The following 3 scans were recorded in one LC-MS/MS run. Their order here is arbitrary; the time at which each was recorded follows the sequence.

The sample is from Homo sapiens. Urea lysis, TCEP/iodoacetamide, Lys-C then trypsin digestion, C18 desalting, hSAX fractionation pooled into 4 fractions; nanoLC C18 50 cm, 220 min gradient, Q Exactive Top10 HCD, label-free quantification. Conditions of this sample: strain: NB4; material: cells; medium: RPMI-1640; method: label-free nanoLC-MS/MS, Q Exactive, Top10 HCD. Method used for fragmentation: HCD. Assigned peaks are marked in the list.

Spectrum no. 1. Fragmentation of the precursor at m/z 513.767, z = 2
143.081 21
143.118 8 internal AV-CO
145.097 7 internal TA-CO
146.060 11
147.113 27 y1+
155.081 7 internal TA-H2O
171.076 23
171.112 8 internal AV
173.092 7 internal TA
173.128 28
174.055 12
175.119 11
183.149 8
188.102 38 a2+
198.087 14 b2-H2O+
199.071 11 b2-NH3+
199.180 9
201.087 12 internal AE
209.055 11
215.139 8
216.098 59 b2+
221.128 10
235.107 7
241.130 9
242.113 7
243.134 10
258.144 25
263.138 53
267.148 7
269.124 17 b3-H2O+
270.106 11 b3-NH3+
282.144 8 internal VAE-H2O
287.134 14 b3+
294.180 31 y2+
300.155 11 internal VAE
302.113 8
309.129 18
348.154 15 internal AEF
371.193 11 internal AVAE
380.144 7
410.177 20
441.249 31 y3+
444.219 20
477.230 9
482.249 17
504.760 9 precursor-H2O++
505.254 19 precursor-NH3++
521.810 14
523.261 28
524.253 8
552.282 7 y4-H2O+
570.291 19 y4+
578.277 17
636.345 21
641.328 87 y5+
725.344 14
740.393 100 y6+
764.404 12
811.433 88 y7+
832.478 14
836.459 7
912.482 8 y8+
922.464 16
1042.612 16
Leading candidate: NTAVAEFFK
Confidence in the match: near certain
Next best: -
Retention time: 69.3 min

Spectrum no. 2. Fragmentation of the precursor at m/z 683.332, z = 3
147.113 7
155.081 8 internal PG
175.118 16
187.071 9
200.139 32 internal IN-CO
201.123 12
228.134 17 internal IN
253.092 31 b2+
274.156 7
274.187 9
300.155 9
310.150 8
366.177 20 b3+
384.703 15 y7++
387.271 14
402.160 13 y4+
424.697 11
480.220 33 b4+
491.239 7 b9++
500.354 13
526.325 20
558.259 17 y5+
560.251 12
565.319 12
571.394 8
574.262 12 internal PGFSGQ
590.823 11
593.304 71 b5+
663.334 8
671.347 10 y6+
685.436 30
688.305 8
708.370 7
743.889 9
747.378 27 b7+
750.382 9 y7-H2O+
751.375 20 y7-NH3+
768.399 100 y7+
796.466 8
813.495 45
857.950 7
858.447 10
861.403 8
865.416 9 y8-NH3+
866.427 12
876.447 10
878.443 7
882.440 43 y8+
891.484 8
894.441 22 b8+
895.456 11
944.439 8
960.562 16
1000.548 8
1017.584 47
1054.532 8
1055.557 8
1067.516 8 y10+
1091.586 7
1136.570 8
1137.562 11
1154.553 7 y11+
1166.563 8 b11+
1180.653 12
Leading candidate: DHINLPGFSGQNPLRGPND
Confidence in the match: very likely
Next best: -
Retention time: 76.1 min

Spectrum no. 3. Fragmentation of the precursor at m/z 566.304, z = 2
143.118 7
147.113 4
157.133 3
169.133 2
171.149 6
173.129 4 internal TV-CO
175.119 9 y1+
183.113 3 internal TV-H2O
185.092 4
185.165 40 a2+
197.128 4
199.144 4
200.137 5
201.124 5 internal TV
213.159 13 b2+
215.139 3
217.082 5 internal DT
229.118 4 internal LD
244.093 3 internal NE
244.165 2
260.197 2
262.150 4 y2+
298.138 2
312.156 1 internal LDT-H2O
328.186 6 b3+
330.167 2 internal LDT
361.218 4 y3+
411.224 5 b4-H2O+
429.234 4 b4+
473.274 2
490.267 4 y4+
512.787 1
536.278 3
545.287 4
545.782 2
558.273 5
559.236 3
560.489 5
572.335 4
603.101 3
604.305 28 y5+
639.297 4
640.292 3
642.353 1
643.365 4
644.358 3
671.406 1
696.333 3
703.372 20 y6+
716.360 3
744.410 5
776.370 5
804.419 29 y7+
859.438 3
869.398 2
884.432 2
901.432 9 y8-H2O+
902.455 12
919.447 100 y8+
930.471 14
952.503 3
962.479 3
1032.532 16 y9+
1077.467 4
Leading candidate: VLDTVNEVSR
Confidence in the match: near certain
Next best: -
Retention time: 45.6 min